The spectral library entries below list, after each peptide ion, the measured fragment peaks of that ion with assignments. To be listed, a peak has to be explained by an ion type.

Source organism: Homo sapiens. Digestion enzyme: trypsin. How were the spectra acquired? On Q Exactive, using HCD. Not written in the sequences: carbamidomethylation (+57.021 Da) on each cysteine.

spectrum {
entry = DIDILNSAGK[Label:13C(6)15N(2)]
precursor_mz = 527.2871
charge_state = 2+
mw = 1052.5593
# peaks
(137.116, 0.046) [y1-H2O] / (155.127, 0.029) [y1] / (194.139, 0.021) [y2-H2O] / (201.123, 1.000) [a2] / (202.082, 0.024) [internal-NS] / (211.107, 0.011) [b2-H2O] / (212.148, 0.089) [y2] / (228.134, 0.039) [internal-LN] / (229.118, 0.194) [b2] / (273.119, 0.014) [internal-NSA] /
(283.185, 0.064) [y3] / (297.154, 0.015) [internal-LNS-H2O] / (315.166, 0.028) [internal-LNS] / (330.141, 0.012) [internal-NSAG] / (342.202, 0.022) [internal-IDI] / (344.145, 0.130) [b3] / (352.209, 0.015) [y4-H2O] / (370.217, 0.094) [y4] / (467.231, 0.028) [y5-NH3] / (484.260, 0.108) [y5] /
(597.345, 0.147) [y6] / (710.428, 0.052) [y7] / (808.430, 0.018) [y8-NH3] / (825.453, 0.154) [y8]
}
ID confidence: 99%

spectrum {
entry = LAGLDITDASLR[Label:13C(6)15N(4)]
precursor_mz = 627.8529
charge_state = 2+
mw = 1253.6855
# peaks
(143.118, 0.391) [internal-GL-CO] / (157.133, 0.796) [a2] / (171.113, 0.182) [internal-GL] / (185.128, 1.000) [b2] / (201.123, 0.244) [internal-SL] / (214.154, 0.067) [a3] / (229.118, 0.117) [internal-LD] / (242.150, 0.978) [b3] / (286.139, 0.304) [internal-GLD] / (298.210, 0.059) [y2] /
(357.177, 0.219) [internal-AGLD] / (385.245, 0.092) [y3] / (456.280, 0.695) [y4] / (470.261, 0.178) [b5] / (571.307, 0.269) [y5] / (672.354, 0.798) [y6] / (785.437, 0.562) [y7] / (900.464, 0.923) [y8] / (1013.545, 0.111) [y9] / (1070.570, 0.620) [b11] /
(1141.610, 0.194) [y11]
}
ID confidence: 99%

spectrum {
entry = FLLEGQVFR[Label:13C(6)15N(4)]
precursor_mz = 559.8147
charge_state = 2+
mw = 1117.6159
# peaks
(101.071, 0.087) [immonium Q] / (102.055, 0.030) [immonium E] / (120.081, 1.000) [immonium F] / (185.127, 0.104) [y1] / (233.165, 0.498) [a2] / (261.159, 0.246) [b2] / (332.194, 0.038) [y2] / (616.343, 0.273) [y5] / (727.370, 0.030) [y6-H2O] / (745.381, 0.283) [y6] /
(858.469, 0.435) [y7] / (971.553, 0.056) [y8]
}
ID confidence: 99%

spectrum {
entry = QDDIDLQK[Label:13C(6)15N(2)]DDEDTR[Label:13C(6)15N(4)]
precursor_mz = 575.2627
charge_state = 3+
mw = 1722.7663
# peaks
(101.071, 0.206) [a1] / (102.055, 0.108) [immonium E] / (185.127, 0.116) [y1] / (201.123, 0.356) [internal-DI-CO] / (227.066, 0.078) [b2-NH3] / (229.117, 0.118) [internal-DI] / (242.149, 0.100) [internal-LQ] / (286.174, 1.000) [y2] / (341.108, 0.051) [b3-H2O] / (342.095, 0.054) [b3-NH3] /
(401.200, 0.029) [y3] / (448.703, 0.041) [y7²⁺] / (504.220, 0.030) [y8-NH3²⁺] / (530.240, 0.095) [y4] / (569.215, 0.181) [b5-H2O] / (570.212, 0.040) [b5-NH3] / (618.279, 0.040) [y10-NH3²⁺] / (626.784, 0.036) [y10²⁺] / (645.265, 0.114) [y5] / (682.301, 0.032) [b6-H2O] /
(760.294, 0.226) [y6] / (896.412, 0.180) [y7] / (1024.454, 0.050) [y8]
}
ID confidence: 99%